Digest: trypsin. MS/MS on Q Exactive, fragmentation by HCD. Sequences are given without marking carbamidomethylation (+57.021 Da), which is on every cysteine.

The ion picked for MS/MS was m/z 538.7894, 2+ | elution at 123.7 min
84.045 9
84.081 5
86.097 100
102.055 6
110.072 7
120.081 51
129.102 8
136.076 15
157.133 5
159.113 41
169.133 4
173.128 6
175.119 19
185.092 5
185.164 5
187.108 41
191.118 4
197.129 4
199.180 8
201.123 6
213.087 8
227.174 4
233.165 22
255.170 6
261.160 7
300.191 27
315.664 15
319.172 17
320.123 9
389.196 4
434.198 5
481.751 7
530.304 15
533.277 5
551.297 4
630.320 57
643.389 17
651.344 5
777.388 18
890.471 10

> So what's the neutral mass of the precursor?
Subtract 1.00728 from the m/z and multiply the result by 2: 1075.564 Da.

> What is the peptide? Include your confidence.
SVLFPVDGSR
Probability: 99%

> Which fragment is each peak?
86.10 -> imm. L/I, 120.08 -> imm. F, 159.11 -> a2, 169.13 -> internal PV-CO, 175.12 -> y1, 187.11 -> b2, 197.13 -> internal PV, 233.17 -> internal LF-CO, 261.16 -> internal LF, 300.19 -> b3, 315.66 -> y6++, 319.17 -> y3, 389.20 -> y7++, 434.20 -> y4, 630.32 -> y6, 777.39 -> y7, 890.47 -> y8

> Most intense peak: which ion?
m/z 86.097 is due to imm. L/I, that is, the immonium ion of leucine or isoleucine.

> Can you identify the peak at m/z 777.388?
The ion at m/z 777.388 is y7, corresponding to the last 7 residues (FPVDGSR), charge 1+.

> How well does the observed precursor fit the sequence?
m/z calculated: 538.7904. Resulting error: -1.8 ppm.